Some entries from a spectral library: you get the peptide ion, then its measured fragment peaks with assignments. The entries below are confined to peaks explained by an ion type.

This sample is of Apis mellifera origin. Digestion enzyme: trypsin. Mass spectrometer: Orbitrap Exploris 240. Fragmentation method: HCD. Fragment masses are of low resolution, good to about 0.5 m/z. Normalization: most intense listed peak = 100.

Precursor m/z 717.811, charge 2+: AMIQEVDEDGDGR
```text
175.12 : 99 <a2 or y1>
203.19 : 85 <b2>
232.19 : 100 <y2>
329.27 : 26 <y3-H2O>
404.22 : 64 <y4>
502.21 : 30 <y5-NH3>
648.34 : 77 <y6>
763.36 : 57 <y7>
862.33 : 51 <y8>
863.42 : 31 <y8 isotope>
973.44 : 24 <y9-H2O>
991.49 : 65 <y9>
992.56 : 25 <y9 isotope>
```
Assignment confidence: 99%